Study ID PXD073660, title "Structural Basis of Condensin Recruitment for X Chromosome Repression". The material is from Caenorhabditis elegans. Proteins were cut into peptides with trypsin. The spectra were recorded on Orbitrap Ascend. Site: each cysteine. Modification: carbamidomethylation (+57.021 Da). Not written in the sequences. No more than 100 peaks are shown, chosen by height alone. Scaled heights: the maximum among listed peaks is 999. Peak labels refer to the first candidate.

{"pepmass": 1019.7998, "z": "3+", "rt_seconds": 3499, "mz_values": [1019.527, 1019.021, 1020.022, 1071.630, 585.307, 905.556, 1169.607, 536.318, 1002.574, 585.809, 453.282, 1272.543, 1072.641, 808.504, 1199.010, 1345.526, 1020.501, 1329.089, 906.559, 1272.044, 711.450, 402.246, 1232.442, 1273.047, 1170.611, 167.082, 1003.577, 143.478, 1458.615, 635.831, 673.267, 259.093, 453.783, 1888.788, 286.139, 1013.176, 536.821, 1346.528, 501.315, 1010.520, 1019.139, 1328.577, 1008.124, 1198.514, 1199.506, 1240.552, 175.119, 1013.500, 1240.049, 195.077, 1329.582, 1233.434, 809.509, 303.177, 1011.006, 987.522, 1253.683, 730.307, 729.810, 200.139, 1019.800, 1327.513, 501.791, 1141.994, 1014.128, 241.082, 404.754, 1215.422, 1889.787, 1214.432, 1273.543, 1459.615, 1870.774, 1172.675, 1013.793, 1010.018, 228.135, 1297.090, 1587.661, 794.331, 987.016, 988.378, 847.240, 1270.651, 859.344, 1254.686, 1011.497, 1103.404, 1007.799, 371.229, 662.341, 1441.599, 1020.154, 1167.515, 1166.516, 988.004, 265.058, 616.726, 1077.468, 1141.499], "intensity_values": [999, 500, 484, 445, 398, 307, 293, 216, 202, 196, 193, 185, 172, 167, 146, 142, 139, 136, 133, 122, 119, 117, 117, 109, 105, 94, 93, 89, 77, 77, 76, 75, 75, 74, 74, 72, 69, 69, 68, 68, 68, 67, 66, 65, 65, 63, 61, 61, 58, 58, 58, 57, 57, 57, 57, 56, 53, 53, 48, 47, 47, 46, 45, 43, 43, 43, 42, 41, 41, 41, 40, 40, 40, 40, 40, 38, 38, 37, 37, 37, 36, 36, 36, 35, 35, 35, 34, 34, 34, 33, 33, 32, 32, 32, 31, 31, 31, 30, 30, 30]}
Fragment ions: y1 175.119 | y2 303.177 | y3 402.246 | y4 501.315 | y6 711.450 | y7 808.504 | y7++ 404.754 | y8 905.556 | y8++ 453.282 | y10 1169.607 | y10++ 585.307 | y11 1270.651 | y11++ 635.831 | b2 228.135 | b8 988.378 | b9 1103.404 | b10 1232.442 | b11 1345.526 | b12 1458.615 | b13 1587.661 | b16 1888.788 | y10-H3PO4 1071.630 | y10-H3PO4++ 536.318 | y11-H3PO4 1172.675 | y12-H2O++ 662.341 | b10-H2O 1214.432 | b10-NH3 1215.422 | b11-H2O 1327.513 | b12-NH3 1441.599 | b16-H2O 1870.774 | a2 200.139 | precursor-H2O+++ 1013.793 | precursor+++ 1019.800 | int. EE-H2O 241.082 | int. EE 259.093 | int. PS(ph) 265.058 | y8++ M+1 453.783 | y10-H3PO4++ M+1 536.821 | y10++ M+1 585.809 | y7 M+1 809.509 | y8 M+1 906.559 | precursor-H2O+++ M+1 1014.128 | y10-H3PO4 M+1 1072.641 | y10 M+1 1170.611 | b11 M+1 1346.528 | b12 M+1 1459.615 | b16 M+1 1889.787
Peptide candidates:
#1 QVEEEDEEDELIEEATPS(ph)PPPIVVQR (very strong)
Modifications: phosphorylation on S18; Chemical formula: C127H202N31O54P; Cleavages seen: 16 of 25; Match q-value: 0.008; Measured neutral mass: 3056.378 Da; Residues the ladder does not order: Q1-V2, E3-E8, E14-A15, P17-S18, P21-I22